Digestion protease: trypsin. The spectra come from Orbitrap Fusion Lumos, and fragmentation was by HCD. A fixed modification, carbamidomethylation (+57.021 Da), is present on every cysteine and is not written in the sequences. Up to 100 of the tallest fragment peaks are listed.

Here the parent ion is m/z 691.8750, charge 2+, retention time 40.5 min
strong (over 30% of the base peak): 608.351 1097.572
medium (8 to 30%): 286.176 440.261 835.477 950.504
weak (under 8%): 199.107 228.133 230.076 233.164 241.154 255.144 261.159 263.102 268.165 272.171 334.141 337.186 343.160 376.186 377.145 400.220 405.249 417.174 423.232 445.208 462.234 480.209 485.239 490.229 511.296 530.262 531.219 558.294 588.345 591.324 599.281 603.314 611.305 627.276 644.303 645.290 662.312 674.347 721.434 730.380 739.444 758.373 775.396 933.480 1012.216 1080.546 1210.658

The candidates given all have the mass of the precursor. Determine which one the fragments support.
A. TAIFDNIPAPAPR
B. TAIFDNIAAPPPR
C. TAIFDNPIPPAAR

Option: A; peptide: TAIFDNIPAPAPR. b and y ions matched: 12 for A, 10 for B and 8 for C.

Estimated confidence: 99%
Ions assigned: {"272.171": "y2", "440.261": "y4", "511.296": "y5", "608.351": "y6", "721.434": "y7", "835.477": "y8", "950.504": "y9", "1097.572": "y10", "1210.658": "y11", "286.176": "b3", "662.312": "b6", "775.396": "b7", "255.144": "y2-NH3", "423.232": "y4-NH3", "591.324": "y6-NH3", "933.480": "y9-NH3", "1080.546": "y10-NH3", "268.165": "b3-H2O", "530.262": "b5-H2O", "644.303": "b6-H2O", "645.290": "b6-NH3", "758.373": "b7-NH3", "228.133": "int(NI)", "230.076": "int(DN)", "233.164": "int(IF-CO)", "261.159": "int(IF)", "263.102": "int(FD)", "337.186": "int(PAPA)", "343.160": "int(DNI)", "376.186": "int(IFD)", "377.145": "int(FDN)", "490.229": "int(IFDN)"}